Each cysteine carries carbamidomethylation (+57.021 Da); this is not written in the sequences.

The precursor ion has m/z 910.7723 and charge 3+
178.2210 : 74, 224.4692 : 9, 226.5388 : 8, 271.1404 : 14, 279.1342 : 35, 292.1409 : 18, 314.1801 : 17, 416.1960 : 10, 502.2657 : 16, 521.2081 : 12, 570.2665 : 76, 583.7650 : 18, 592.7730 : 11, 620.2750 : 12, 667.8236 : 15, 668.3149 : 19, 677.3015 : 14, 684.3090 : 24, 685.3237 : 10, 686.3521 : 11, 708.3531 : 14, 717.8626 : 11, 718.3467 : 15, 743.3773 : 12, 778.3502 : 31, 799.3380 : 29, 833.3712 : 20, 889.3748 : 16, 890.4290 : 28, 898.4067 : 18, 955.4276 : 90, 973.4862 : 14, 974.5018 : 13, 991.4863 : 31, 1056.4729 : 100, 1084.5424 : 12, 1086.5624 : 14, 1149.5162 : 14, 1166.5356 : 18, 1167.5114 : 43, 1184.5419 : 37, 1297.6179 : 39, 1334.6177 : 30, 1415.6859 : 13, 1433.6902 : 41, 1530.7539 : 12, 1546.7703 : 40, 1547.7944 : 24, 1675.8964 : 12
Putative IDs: no confident match

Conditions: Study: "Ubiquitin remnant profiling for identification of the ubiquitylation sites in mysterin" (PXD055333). Sample origin: Homo sapiens. Recorded for this sample: strain: HEK293T; material: cells; genotype: mysterin ATPase mutant (K2426A/K2775A) overexpression; extract: K-ε-GG ubiquitin remnant peptide enrichment. The proteins underwent trypsin digestion. Spectra from Orbitrap Fusion Lumos, fragmentation method HCD.